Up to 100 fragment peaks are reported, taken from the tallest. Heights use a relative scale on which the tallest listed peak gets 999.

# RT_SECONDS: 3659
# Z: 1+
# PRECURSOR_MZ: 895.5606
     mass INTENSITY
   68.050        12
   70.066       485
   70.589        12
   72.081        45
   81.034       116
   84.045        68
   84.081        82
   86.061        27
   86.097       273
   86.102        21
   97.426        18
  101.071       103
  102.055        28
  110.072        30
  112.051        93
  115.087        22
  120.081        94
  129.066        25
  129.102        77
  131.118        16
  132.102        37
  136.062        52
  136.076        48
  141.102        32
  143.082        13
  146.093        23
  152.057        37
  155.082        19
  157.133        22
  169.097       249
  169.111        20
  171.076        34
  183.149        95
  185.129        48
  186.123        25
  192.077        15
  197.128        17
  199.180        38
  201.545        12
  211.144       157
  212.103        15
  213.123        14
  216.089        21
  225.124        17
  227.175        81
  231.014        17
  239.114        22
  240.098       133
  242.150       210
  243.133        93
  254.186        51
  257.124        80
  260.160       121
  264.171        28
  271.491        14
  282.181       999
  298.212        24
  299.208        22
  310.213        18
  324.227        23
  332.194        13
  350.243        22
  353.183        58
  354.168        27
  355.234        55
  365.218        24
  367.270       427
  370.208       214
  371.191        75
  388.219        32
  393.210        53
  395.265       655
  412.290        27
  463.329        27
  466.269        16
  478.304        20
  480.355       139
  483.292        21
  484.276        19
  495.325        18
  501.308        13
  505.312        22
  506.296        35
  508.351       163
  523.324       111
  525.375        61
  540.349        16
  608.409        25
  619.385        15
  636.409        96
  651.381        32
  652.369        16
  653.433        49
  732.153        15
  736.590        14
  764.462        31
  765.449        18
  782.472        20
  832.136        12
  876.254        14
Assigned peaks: 132.102 is y1; 260.160 is y2; 388.219 is y3; 501.308 is y4; 782.472 is y7; 211.144 is b2; 282.181 is b3; 395.265 is b4; 508.351 is b5; 636.409 is b6; 764.462 is b7; 242.150 is y2-H2O; 370.208 is y3-H2O; 483.292 is y4-H2O; 484.276 is y4-NH3; 765.449 is y7-NH3; 619.385 is b6-NH3; 183.149 is a2; 254.186 is a3; 367.270 is a4; 480.355 is a5; 608.409 is a6; 141.102 is int PA-CO; 157.133 is int AL-CO; 169.097 is int PA; 185.129 is int AL; 199.180 is int LL-CO; 227.175 is int LL; 257.124 is int QQ; 298.212 is int ALL; 355.234 is int LLQ; 523.324 is int PALLQ; 651.381 is int PALLQQ; 70.066 is immonium P; 84.045 is immonium Q-NH3; 86.097 is immonium L/I; 101.071 is immonium Q
Proposed sequence: LPALLQQL, probability 50%; LPALLQQI, probability 50%
I/L variants: identical fragment masses.
Observed mass: 894.553 Da

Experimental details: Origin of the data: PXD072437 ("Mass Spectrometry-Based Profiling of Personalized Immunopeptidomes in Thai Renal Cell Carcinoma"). The biological source of the sample is Homo sapiens. Tissue pulverised and lysed; HLA class I complexes immunopurified with W6/32 antibody on Protein G; peptides eluted in 10% acetic acid; offline RP-HPLC into 11 pooled fractions; nano LC-MS/MS on Q Exactive, label-free. Experimental condition: material: kidney tumour tissue; clinical group: renal cell carcinoma; extract: HLA class I immunopeptides (W6/32 immunoprecipitation); fraction: 7. Measurement was carried out with no protease digestion. The measurements were made on Q Exactive HF.